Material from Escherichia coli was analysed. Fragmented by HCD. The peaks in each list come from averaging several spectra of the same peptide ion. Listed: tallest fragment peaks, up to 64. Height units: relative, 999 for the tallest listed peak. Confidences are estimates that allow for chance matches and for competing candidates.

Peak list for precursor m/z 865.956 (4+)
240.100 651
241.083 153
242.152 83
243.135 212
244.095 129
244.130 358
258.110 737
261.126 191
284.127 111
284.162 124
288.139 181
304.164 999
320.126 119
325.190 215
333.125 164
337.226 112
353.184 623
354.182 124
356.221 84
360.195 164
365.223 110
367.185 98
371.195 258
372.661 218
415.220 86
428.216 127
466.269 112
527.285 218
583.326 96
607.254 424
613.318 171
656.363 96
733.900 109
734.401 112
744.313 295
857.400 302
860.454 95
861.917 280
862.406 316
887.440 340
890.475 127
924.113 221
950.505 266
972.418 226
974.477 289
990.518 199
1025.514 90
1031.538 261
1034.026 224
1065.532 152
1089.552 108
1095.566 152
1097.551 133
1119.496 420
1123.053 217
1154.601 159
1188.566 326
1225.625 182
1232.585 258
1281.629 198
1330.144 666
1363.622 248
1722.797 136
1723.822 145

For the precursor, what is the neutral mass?
It comes to 3459.795 Da, via (m/z − 1.00728) × 4.

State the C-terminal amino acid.
It is arginine (R).

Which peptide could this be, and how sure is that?
EQLLEVGDFLKKLPKPYVMLFDLHGMDER
Estimated probability: 99%
Also possible: none found

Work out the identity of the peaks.
y2 +ER: 304.164
y5 +GMD: 607.254
y6 +H: 744.313
y6^2: 372.661
y7 +L: 857.400
y8 +D: 972.418
y9 +F: 1119.496
y10 +L: 1232.585
y11 +M: 1363.622
y14 +PYV: 1722.797
y14^2: 861.917
y16^2 +PK: 974.477
b2 +EQ: 258.110
b3 +L: 371.195
b5 +LE: 613.318
b2-H2O: 240.100
b2-NH3: 241.083
b3-H2O: 353.184
b4-H2O: 466.269
int QL: 242.152
int LE: 243.135
int PY: 261.126
int GDF: 320.126
int LLE: 356.221
int PYV: 360.195
b3-H2O isotope: 354.182
y14^2 isotope: 862.406
y14 isotope: 1723.822